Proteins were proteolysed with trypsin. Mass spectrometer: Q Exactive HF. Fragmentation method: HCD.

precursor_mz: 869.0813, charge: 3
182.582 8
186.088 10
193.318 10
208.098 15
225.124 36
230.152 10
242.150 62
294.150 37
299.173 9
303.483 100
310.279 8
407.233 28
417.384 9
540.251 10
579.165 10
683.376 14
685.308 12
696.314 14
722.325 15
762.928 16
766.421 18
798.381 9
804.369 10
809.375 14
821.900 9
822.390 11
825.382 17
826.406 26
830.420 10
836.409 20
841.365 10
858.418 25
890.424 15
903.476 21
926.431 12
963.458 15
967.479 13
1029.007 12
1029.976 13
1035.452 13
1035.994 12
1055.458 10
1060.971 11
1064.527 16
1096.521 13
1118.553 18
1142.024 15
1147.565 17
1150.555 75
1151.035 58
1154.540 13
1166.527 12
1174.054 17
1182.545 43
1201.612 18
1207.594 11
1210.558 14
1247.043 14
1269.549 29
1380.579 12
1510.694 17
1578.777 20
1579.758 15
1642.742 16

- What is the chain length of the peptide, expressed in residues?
  The peptide is 22 residues long.

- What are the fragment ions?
  b_2-NH3 = 225.124, y_2-CH4SO = 230.152, b_2 = 242.150, y_2 = 294.150, b_3 = 299.173, y_3 = 407.233, y_5 = 683.376, y_6-CH4SO = 766.421, b_8-NH3 = 809.375, y_13(2+) = 821.900, b_8 = 826.406, y_6 = 830.420, y_14-CH4SO(2+) = 858.418, y_14(2+) = 890.424, y_7-CH4SO = 903.476, b_9 = 963.458, y_7 = 967.479, y_18-CH4SO(2+) = 1064.527, y_18(2+) = 1096.521, y_20(2+) = 1182.545, y_9 = 1210.558, b_14 = 1510.694, y_13-CH4SO = 1578.777, y_13 = 1642.742

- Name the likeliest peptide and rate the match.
  LQGDANNLHGFEVDQHM[Oxidation]YLLM[Oxidation]K [very strong, 99%]

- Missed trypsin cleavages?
  Zero.